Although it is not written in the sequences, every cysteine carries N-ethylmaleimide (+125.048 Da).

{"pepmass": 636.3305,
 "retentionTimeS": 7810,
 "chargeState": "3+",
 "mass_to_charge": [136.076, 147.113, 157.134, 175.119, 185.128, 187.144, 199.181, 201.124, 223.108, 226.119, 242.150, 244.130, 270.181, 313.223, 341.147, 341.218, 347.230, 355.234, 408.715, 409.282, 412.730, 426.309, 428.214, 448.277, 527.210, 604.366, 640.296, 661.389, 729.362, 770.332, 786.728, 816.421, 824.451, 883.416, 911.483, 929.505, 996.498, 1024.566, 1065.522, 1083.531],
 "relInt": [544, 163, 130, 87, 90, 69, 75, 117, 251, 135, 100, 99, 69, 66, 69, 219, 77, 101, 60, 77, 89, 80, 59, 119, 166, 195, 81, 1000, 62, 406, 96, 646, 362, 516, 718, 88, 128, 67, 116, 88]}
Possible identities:
- DKPDQADLLSYGGVTTVK - 99%
Modified residues: none | Calculated monoisotopic mass: 1905.9684 Da | Matched intensity: 69% | Bond coverage: 10 of 17 | Source protein: RE39339p (Pdpr, Q8MQN6) | Protein's organism: Drosophila melanogaster | Precursor neutral mass: 1905.970 Da | Residues the ladder does not order: D1-K2, P3-D7, G13-V14, T16-V17
Peak labels: 147.113: y1+; 347.230: y3+; 448.277: y4+; 604.366: y6+; 661.389: y7+; 824.451: y8+; 412.730: y8++; 911.483: y9+; 1024.566: y10+; 244.130: b2+; 770.332: b7+; 883.416: b8+; 996.498: b9+; 1083.531: b10+; 226.119: b2-H2O+; 1065.522: b10-H2O+; 201.124: internal LS; 341.147: internal PDQ; 428.214: internal QADL; 527.210: internal PDQAD; 640.296: internal PDQADL; 136.076: imm(Y)

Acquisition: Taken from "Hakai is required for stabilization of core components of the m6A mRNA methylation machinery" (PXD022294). The sample derives from Drosophila melanogaster. Recorded for this sample: strain: S2R+; material: cells; genotype: control knockdown (lacZ dsRNA). Proteolysis was carried out with trypsin. MS2 spectra: HCD, acquired on Q Exactive Plus.